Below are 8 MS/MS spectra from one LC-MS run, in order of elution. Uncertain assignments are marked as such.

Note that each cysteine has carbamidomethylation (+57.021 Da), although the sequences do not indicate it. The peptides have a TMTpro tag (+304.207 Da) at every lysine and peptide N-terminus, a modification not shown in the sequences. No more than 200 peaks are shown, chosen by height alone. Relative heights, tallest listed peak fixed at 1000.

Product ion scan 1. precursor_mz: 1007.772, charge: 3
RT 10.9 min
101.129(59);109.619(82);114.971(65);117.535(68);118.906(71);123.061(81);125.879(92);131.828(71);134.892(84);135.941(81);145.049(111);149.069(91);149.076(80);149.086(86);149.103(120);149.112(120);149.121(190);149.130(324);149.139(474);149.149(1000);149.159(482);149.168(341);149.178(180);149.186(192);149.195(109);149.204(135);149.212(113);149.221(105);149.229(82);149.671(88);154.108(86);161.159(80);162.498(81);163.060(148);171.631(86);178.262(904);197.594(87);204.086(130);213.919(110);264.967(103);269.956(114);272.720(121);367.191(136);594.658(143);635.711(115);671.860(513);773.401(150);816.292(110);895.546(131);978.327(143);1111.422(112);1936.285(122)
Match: unidentified
Observed mass: 3020.294 Da

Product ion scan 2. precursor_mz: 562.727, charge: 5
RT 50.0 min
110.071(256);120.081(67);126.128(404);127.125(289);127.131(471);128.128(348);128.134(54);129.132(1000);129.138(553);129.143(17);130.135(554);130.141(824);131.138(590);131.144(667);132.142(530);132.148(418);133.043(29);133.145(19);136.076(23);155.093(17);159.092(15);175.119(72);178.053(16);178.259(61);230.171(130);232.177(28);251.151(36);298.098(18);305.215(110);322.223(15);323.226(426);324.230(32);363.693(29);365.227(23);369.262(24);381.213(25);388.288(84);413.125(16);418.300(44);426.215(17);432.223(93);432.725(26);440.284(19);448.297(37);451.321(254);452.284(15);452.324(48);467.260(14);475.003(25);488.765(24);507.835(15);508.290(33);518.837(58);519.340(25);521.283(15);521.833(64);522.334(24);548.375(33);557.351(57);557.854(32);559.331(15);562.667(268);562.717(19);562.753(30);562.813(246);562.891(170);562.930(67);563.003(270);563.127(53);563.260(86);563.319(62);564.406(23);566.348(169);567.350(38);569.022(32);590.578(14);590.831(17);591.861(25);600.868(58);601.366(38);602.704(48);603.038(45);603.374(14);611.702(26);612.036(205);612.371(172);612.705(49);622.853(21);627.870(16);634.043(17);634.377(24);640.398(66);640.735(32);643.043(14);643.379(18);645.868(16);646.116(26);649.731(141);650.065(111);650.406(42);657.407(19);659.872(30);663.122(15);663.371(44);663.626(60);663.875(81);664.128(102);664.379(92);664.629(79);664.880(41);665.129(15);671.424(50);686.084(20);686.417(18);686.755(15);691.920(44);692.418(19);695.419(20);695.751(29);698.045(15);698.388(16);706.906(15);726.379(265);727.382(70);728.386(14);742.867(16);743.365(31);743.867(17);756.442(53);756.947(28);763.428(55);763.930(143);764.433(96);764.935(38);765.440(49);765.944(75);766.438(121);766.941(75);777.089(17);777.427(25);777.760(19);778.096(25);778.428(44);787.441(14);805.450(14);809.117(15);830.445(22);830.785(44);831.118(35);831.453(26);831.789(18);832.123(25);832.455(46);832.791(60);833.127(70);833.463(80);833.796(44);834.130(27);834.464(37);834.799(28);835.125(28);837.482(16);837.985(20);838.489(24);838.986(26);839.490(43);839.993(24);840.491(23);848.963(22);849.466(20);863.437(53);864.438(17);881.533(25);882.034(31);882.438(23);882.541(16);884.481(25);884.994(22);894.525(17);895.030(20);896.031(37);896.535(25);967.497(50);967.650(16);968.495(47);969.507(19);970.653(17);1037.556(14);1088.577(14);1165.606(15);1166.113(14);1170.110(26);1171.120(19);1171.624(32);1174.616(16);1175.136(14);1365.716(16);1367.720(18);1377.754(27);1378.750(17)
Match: unassigned
Observed mass: 2808.599 Da

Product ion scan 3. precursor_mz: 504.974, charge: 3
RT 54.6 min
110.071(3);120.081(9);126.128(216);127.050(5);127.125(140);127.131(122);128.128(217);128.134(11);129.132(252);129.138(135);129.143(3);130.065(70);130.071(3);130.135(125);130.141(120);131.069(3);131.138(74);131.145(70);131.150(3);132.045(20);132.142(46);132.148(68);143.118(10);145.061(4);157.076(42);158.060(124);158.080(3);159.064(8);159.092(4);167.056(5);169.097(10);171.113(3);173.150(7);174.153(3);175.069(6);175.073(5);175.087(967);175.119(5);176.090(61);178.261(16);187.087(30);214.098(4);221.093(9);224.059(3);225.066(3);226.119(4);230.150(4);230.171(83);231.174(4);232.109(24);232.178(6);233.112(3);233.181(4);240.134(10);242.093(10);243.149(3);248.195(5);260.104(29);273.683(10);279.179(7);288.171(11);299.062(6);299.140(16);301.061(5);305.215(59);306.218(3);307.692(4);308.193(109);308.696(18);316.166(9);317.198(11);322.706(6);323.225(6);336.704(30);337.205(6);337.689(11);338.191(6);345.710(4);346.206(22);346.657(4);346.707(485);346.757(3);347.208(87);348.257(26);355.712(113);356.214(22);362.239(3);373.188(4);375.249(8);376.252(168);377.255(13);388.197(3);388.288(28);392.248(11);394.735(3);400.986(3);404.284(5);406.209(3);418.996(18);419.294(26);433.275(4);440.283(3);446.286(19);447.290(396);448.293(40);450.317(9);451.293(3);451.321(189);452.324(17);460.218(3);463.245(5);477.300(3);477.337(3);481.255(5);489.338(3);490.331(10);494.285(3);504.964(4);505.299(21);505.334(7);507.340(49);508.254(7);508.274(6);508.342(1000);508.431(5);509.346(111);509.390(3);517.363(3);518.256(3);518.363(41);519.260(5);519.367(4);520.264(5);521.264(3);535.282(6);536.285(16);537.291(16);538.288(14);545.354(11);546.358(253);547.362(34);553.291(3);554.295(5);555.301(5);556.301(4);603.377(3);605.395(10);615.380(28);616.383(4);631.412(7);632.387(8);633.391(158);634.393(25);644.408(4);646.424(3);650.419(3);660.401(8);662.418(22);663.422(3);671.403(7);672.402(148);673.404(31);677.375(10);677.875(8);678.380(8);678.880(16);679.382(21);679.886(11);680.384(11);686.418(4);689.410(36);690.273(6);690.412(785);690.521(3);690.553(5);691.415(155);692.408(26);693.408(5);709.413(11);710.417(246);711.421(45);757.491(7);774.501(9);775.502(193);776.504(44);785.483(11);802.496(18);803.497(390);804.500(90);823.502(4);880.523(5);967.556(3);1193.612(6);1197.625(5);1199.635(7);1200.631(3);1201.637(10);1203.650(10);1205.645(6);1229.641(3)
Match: unidentified
Observed mass: 1511.900 Da

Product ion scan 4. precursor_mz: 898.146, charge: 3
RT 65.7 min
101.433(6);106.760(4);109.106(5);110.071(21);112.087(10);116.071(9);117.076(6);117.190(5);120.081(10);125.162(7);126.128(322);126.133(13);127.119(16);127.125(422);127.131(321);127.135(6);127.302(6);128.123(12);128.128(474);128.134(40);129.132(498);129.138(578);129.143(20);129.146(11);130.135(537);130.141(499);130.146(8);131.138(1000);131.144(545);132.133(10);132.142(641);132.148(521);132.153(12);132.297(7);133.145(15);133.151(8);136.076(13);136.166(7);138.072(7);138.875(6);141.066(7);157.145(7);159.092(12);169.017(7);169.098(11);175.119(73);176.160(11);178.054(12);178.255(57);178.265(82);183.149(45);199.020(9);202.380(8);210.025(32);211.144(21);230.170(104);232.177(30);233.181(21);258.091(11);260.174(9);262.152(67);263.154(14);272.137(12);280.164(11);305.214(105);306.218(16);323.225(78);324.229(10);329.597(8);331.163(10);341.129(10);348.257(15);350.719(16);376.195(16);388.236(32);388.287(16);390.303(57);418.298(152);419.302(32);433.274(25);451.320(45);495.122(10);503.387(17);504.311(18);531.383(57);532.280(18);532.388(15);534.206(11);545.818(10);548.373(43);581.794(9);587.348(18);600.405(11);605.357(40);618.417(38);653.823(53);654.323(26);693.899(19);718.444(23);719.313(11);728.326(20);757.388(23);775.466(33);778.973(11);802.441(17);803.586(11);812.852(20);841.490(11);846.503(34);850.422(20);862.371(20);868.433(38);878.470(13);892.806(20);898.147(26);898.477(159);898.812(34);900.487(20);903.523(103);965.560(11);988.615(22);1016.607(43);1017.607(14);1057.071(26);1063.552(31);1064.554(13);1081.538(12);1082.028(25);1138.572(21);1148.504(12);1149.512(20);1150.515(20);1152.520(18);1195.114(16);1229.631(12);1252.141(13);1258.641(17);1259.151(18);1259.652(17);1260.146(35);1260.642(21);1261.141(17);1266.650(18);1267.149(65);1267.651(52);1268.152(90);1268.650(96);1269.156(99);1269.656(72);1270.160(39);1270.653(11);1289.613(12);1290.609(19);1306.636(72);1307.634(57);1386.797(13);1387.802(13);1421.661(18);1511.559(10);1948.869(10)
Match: no peptide assigned
Observed mass: 2691.416 Da

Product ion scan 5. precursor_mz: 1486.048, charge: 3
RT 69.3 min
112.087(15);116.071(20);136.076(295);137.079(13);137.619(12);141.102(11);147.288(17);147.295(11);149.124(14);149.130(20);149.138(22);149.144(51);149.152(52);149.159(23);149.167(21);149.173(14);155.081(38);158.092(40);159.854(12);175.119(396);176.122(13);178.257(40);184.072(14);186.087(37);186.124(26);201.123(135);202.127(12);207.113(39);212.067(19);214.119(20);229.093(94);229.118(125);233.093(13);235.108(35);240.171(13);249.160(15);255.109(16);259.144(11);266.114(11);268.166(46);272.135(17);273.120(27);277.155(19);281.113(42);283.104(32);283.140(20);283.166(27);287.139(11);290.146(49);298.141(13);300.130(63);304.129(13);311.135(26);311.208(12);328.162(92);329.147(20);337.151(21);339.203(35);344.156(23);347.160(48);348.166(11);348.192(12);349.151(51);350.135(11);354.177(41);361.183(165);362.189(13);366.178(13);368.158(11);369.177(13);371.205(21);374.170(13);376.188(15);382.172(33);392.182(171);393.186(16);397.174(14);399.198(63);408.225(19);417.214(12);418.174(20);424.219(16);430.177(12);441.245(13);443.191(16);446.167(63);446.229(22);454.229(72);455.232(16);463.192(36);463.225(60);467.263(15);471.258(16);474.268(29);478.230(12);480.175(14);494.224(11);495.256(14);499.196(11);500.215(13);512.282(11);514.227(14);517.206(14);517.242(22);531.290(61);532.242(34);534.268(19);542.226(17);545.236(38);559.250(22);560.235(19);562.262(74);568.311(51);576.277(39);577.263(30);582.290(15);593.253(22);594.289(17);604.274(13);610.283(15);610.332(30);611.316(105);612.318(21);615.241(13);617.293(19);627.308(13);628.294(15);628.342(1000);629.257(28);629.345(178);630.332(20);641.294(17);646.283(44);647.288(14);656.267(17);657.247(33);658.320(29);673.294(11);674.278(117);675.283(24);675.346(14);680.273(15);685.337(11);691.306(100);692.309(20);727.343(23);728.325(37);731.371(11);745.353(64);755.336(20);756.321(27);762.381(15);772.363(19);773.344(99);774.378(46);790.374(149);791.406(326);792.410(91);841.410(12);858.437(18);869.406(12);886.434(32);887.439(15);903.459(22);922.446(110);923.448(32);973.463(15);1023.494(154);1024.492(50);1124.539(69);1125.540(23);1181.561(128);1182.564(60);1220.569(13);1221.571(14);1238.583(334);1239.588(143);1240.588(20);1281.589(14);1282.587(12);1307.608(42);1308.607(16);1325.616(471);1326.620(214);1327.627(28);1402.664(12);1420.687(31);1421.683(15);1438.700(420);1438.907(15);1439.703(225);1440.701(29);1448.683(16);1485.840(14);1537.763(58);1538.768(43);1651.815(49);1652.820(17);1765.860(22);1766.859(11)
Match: no reliable match
Observed mass: 4455.122 Da

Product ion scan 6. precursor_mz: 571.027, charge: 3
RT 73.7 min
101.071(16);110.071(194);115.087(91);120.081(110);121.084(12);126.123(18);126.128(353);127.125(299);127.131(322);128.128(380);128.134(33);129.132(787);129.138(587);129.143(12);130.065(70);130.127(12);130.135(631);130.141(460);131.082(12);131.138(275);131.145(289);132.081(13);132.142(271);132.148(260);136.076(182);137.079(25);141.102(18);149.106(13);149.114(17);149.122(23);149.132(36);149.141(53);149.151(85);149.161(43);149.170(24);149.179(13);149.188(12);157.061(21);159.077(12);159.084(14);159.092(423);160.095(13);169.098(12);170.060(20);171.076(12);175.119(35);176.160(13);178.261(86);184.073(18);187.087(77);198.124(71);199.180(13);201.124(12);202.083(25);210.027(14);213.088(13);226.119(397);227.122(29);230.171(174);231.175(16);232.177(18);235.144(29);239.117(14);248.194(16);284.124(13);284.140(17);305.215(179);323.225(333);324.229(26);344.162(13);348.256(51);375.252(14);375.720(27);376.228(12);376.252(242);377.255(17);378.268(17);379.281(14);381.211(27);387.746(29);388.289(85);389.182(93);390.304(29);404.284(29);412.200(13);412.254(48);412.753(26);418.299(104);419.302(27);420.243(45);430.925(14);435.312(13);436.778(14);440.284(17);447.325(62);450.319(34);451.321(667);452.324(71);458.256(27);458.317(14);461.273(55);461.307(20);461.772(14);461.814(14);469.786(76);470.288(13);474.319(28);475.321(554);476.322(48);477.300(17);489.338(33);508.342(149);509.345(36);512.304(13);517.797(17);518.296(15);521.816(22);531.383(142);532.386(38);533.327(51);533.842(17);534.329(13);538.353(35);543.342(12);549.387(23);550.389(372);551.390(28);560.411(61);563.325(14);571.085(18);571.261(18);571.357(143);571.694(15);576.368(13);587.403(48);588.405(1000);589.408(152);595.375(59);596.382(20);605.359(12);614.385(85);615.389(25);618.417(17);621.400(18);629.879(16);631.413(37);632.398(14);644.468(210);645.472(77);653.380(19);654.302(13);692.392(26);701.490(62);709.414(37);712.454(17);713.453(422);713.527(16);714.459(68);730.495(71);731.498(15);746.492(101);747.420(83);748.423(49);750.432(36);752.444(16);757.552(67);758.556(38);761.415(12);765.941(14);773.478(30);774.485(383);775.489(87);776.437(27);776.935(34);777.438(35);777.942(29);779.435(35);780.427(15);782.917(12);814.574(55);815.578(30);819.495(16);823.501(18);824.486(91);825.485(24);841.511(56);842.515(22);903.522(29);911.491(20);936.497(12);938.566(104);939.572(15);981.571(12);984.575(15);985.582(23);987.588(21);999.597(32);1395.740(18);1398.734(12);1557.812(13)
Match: LLLLGTSNSGK
Chance of being right: 0.98
Explained intensity: 43%; Species: Mus musculus; Observed mass: 1710.059 Da
Interpreted peaks: tag reporter 129.132; y1 451.321; tag reporter 130.135; tag reporter 129.138; tag reporter 130.141; tag reporter 128.128; tag reporter 126.128; tag reporter 127.131; tag reporter 127.125; tag reporter 131.145; tag reporter 131.138; tag reporter 132.142; tag reporter 132.148; b3 644.468; tag ion 305.215; y2 508.342; b2 531.383; b1 418.299; b3 isotope 645.472; y1 isotope 452.324; b4 757.552; y3 595.375; b5 814.574; b2 isotope 532.386; b4 isotope 758.556; y4 709.414; y2 isotope 509.345; tag reporter 128.134; b5 isotope 815.578; a1 390.304; b1 isotope 419.302; y4-NH3 692.392; y3 isotope 596.382; tag reporter 126.123; tag reporter 129.143

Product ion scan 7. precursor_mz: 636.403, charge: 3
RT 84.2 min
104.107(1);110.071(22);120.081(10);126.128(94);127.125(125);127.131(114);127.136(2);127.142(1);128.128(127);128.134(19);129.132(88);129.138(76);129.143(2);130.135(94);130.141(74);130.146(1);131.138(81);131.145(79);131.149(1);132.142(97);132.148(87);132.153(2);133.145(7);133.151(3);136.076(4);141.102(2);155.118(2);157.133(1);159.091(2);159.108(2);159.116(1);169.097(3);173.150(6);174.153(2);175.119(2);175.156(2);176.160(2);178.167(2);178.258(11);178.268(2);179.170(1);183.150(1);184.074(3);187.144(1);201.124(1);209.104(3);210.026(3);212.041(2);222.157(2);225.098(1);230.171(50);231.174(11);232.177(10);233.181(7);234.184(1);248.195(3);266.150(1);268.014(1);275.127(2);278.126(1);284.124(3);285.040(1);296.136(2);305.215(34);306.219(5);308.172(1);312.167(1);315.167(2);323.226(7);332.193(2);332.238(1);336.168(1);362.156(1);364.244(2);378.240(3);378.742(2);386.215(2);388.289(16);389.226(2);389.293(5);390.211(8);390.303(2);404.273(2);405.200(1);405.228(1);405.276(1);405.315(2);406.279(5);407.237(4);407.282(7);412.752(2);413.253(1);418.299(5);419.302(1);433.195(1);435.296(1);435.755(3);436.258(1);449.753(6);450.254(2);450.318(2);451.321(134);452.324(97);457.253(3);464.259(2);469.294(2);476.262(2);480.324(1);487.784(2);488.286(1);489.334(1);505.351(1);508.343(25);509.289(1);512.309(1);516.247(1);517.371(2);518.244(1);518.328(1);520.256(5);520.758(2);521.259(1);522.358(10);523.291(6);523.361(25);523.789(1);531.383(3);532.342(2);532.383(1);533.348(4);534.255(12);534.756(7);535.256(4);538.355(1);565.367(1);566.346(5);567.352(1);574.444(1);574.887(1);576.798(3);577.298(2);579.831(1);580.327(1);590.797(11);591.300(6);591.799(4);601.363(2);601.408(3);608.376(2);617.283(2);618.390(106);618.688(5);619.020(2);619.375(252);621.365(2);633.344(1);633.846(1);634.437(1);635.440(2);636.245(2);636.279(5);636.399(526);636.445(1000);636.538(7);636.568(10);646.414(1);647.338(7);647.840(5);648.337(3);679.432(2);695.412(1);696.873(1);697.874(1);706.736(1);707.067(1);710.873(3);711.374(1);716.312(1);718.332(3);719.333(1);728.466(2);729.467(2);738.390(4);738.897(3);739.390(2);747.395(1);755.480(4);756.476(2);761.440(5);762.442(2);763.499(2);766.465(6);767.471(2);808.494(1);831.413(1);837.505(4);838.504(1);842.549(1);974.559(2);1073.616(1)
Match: no peptide assigned
Observed mass: 1906.187 Da

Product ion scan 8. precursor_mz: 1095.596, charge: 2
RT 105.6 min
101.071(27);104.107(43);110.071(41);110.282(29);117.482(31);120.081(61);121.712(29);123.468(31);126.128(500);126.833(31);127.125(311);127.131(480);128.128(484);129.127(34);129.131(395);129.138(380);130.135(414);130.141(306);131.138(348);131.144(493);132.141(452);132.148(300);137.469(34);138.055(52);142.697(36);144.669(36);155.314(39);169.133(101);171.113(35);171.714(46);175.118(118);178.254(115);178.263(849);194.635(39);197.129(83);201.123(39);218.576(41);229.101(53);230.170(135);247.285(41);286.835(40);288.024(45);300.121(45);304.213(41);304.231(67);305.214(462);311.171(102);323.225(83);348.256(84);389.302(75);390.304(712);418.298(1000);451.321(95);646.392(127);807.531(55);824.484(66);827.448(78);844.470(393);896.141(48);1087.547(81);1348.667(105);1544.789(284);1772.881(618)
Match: IPMPVNFNEPLSMLQR
Chance of being right: 0.65
Observed mass: 2189.177 Da
Interpreted peaks: b1 418.298; a1 390.304; y15 1772.881; tag reporter 126.128; tag reporter 131.144; tag reporter 128.128; tag reporter 127.131; tag ion 305.214; tag reporter 132.141; tag reporter 130.135; tag reporter 129.131; y7 844.470; tag reporter 129.138; tag reporter 131.138; tag reporter 127.125; tag reporter 130.141; tag reporter 132.148; y13 1544.789; b3 646.392; y1 175.118; y11 1348.667; int PVN 311.171; int PV-CO 169.133; int PV 197.129; y9 1087.547; y7-NH3 827.448; Imm-F 120.081; int PM 229.101; int LS 201.123; tag reporter 129.127; Imm-Q 101.071

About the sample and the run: Origin (species): Mus musculus. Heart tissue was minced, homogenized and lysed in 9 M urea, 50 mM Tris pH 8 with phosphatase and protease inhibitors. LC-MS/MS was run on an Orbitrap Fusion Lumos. Experimental condition: material: heart. Digest: trypsin. Acquisition details: instrument Orbitrap Fusion Lumos, fragmentation HCD.